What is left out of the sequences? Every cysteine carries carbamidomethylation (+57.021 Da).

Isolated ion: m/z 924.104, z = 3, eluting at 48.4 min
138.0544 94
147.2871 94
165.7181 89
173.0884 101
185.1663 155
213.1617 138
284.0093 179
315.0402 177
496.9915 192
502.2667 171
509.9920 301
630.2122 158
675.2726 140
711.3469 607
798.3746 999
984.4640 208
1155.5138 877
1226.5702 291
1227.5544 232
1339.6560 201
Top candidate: VLSAMINSNDDNGVLAGNWSGTYTGGR as its M+1 isotope [0.85]
Elemental formula: C116H181N35O42S
Calculated mass: 2768.2824 Da
Bond coverage: 8 of 26
Source protein: Protein-glutamine gamma-glutamyltransferase E (TGM3, Q08188)
Protein positions: 219-245
Organism: Homo sapiens
Residues the ladder does not order: V1-L2, S3-M5, I6-V14, G17-N18, G21-R27
Fragment assignments: 185.1663 = a2 | 213.1617 = b2 | 502.2667 = b5 | 711.3469 = y7 | 798.3746 = y8 | 984.4640 = y9 | 1155.5138 = y11 | 1226.5702 = y12 | 1339.6560 = y13

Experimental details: Sample from Homo sapiens. The digestion used trypsin. Fragmentation by HCD.